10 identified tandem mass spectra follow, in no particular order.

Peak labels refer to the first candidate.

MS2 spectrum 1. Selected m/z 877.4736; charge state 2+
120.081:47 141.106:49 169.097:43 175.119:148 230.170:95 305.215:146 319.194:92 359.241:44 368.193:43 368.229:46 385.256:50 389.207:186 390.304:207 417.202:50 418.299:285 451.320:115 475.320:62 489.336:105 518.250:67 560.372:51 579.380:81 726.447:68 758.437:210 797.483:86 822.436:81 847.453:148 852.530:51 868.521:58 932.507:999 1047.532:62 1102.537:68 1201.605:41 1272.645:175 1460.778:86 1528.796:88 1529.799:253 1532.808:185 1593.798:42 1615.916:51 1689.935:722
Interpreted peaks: y1 175.119 | y3 359.241 | y8 932.507 | y9 1047.532 | b1 418.299 | b2 489.336 | b3 560.372 | b5 822.436 | y11-64 1201.605 | y12-64 1272.645 | b5-64 758.437 | a1 390.304 | cleaved tag 305.215
Putative IDs: {"[+304.2071]-IAAM[+15.9949]DPIIC[+45.9877]TALR": "good"}
From protein: 4'-phosphopantetheine phosphatase (Pank4, Q80YV4)

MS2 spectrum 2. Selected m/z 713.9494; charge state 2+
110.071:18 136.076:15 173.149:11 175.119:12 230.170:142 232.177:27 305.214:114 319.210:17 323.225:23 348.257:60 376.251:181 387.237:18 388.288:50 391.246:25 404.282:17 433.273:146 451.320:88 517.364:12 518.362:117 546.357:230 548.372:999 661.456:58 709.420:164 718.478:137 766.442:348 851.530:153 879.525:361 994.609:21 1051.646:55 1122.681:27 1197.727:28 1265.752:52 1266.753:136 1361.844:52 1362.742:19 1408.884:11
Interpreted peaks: y1 451.320 | y2 548.372 | y3 661.456 | y4 718.478 | y7 1051.646 | b1 376.251 | b2 433.273 | b3 546.357 | b4 709.420 | b5 766.442 | b6 879.525 | a1 348.257 | a3 518.362 | a6 851.530 | immonium Y 136.076 | cleaved tag 305.214
Putative IDs: {"[+304.2071]-AGLYGLPK[+304.2071]": "firm"}
Modified residues: a TMTpro tag on the N-terminus and a TMTpro tag on K8; Intensity explained: 82%; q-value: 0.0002; From protein: Fatty acid synthase (Fasn, P19096); Residues the ladder does not order: none

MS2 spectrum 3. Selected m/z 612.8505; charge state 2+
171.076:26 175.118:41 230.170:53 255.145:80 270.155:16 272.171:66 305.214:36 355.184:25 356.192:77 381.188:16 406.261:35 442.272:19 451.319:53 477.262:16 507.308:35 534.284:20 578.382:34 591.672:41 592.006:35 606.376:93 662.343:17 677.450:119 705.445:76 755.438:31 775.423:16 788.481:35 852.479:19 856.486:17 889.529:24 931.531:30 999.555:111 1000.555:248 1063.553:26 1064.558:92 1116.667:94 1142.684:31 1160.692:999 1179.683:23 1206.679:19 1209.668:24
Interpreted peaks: y1 175.118 | y2 272.171 | b1 406.261 | b2 507.308 | b3 606.376 | b4 705.445 | b5 852.479 | y2-17 255.145 | y3-17 356.192 | y7-64 755.438 | b5-64 788.481 | b6-64 889.529 | a3 578.382 | a4 677.450 | cleaved tag 305.214
Putative IDs: {"[+304.2071]-TTVVM[+15.9949]TPR": "firm"}
Modified residues: a TMTpro tag on the N-terminus and oxidation on M5; Intensity explained: 28%; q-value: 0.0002; From protein: Prothrombin (F2, P19221); Residues the ladder does not order: none

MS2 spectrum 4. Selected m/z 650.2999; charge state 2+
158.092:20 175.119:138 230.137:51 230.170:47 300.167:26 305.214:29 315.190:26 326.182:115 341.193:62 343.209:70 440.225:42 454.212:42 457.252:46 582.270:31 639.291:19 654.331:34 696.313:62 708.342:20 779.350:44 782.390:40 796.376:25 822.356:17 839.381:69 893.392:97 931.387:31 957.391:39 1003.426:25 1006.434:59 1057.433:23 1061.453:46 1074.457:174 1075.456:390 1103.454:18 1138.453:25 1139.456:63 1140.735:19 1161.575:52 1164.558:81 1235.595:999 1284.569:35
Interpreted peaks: y1 175.119 | y3 343.209 | y4 457.252 | b1 454.212 | b2 582.270 | b3 639.291 | b4 696.313 | b6 957.391 | y1-17 158.092 | y3-17 326.182 | y4-17 440.225 | y7-64 654.331 | y8-64 782.390 | b5-64 779.350 | b6-64 893.392 | cleaved tag 305.214
Putative IDs: {"[+304.2071]-C[+45.9877]QGGM[+15.9949]NPAR": "good"}
From protein: Sortilin (Sort1, Q6PHU5)

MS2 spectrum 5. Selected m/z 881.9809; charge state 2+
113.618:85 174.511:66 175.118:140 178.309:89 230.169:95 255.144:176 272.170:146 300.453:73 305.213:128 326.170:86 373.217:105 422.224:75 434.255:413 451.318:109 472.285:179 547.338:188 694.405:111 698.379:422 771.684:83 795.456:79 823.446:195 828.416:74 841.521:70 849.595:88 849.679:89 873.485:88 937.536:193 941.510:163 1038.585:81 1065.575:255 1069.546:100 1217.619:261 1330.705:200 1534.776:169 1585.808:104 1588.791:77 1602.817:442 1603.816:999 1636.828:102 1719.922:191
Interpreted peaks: y1 175.118 | y2 272.170 | y3 373.217 | y4 472.285 | y6 698.379 | y9 1069.546 | b1 434.255 | b2 547.338 | b3 694.405 | b4 823.446 | b6 1065.575 | y2-17 255.144 | a4 795.456 | internal-PEV 326.170 | cleaved tag 305.213
Putative IDs: {"[+304.2071]-ELFELEPEVTPR": "firm"}
Modified residues: a TMTpro tag on the N-terminus; Intensity explained: 40%; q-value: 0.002; From protein: Isoform 3 of Titin (Ttn, A2ASS6-3); Residues the ladder does not order: L5-E6, P7-E8

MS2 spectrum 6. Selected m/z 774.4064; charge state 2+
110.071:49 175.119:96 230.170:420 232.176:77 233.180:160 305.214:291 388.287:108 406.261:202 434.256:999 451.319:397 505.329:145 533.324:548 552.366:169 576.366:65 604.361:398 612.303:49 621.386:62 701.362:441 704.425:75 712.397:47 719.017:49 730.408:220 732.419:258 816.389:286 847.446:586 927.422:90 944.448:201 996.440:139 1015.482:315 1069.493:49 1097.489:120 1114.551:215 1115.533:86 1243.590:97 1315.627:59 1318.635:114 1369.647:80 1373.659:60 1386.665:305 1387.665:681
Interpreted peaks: y1 451.319 | y2 552.366 | y3 701.362 | y4 816.389 | y5 944.448 | y6 1015.482 | y7 1114.551 | b1 434.256 | b2 533.324 | b3 604.361 | b4 732.419 | b5 847.446 | b6 996.440 | b7 1097.489 | y5-17 927.422 | a1 406.261 | a2 505.329 | a3 576.366 | a4 704.425 | a7 1069.493 | cleaved tag 305.214
Putative IDs: {"[+304.2071]-EVAQDC[+45.9877]TK[+304.2071]": "good"}

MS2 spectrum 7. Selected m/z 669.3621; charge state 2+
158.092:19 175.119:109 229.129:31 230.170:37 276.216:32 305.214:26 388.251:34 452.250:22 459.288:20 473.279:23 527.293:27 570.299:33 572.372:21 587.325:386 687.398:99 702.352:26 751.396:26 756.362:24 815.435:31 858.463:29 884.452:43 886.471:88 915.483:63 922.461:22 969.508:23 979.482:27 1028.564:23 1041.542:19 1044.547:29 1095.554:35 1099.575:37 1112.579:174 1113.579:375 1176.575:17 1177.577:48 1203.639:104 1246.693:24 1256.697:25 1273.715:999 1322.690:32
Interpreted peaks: y1 175.119 | y5 473.279 | y6 587.325 | y7 702.352 | y8 815.435 | y9 886.471 | b1 452.250 | b4 751.396 | b6 922.461 | b7 979.482 | y1-17 158.092 | y2-17 229.129 | y6-17 570.299 | b2-64 459.288 | b3-64 572.372 | b4-64 687.398 | b6-64 858.463 | b7-64 915.483 | b8-64 1028.564 | cleaved tag 305.214
Putative IDs: {"[+304.2071]-M[+15.9949]ALDNGGLAR": "firm"}
Modified residues: a TMTpro tag on the N-terminus and oxidation on M1; Intensity explained: 34%; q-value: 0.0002; From protein: Inter alpha-trypsin inhibitor, heavy chain 4 (Itih4, A6X935); Residues the ladder does not order: L8-A9

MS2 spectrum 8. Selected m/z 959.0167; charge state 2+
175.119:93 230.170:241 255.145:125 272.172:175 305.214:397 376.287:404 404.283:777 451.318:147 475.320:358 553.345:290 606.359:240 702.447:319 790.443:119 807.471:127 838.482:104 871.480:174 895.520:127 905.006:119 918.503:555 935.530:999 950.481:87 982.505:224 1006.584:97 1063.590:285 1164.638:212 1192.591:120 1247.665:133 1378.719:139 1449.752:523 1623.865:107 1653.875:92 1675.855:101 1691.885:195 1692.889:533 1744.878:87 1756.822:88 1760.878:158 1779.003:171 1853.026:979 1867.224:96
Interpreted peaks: y1 175.119 | y2 272.172 | y5 553.345 | y8 838.482 | y9 935.530 | y10 1063.590 | y11 1164.638 | b1 404.283 | b2 475.320 | b3 606.359 | b6 982.505 | y2-17 255.145 | y9-17 918.503 | y13-64 1378.719 | y14-64 1449.752 | b5-64 790.443 | a1 376.287 | cleaved tag 305.214
Putative IDs: {"[+304.2071]-VAMM[+15.9949]TQPPSTPALPR": "firm"}
Modified residues: a TMTpro tag on the N-terminus and oxidation on M4; Intensity explained: 58%; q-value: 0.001; From protein: Ryanodine receptor 1 (Ryr1, E9PZQ0); Residues the ladder does not order: P8-T10, P11-L13

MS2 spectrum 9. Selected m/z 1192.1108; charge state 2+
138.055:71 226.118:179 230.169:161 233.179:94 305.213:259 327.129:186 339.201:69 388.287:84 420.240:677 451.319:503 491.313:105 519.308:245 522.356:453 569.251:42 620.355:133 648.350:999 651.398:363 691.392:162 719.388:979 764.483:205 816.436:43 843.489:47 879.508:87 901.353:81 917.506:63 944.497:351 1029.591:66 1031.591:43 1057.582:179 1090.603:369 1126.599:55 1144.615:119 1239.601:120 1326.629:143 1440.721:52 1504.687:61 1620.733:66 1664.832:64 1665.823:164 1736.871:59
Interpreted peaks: y1 451.319 | y2 522.356 | y3 651.398 | y4 764.483 | y5 879.508 | y7 1090.603 | y8 1239.601 | y9 1326.629 | y12 1664.832 | b1 420.240 | b2 519.308 | b3 648.350 | b4 719.388 | b5 816.436 | b6 944.497 | b7 1057.582 | b8 1144.615 | b8-18 1126.599 | a2 491.313 | a3 620.355 | a4 691.392 | a7 1029.591 | internal-PQ 226.118 | internal-PND 327.129 | internal-PQI 339.201 | internal-PNDIE 569.251 | cleaved tag 305.213
Putative IDs: {"[+304.2071]-DVEAPQISC[+45.9877]PNDIEAK[+304.2071]": "good"}
From protein: Sushi, von Willebrand factor type A, EGF and pentraxin domain-containing protein 1 (Svep1, A2AVA0)

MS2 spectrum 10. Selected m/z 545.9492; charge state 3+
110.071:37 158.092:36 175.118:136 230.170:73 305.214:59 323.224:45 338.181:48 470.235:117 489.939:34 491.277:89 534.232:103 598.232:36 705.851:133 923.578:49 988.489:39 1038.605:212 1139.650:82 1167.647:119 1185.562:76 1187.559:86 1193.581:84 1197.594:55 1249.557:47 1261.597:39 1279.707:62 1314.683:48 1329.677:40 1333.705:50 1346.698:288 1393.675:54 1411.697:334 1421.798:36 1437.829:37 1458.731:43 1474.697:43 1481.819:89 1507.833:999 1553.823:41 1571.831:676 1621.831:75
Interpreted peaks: y1 175.118 | y4 598.232 | b2 491.277 | b3 923.578 | b4 1038.605 | b5 1167.647 | b6 1314.683 | y1-17 158.092 | y4-64 534.232 | a5 1139.650 | cleaved tag 305.214
Putative IDs: {"[+304.2071]-ADK[+304.2071]DEM[+15.9949]M[+15.9949]R": "firm"}
Modified residues: a TMTpro tag on the N-terminus, a TMTpro tag on K3, oxidation on M6 and oxidation on M7; Intensity explained: 20%; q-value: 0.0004; From protein: Tyrosine-protein kinase ZAP-70 (Zap70, P43404); Residues the ladder does not order: A1-D2

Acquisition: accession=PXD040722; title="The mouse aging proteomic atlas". The sample originates from Mus musculus. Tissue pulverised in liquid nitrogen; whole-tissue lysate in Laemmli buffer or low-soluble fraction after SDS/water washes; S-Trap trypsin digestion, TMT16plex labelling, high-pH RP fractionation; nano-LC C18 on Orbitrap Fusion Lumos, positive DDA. Cleavage enzyme: trypsin. The experiment used Orbitrap Fusion Lumos as its mass spectrometer.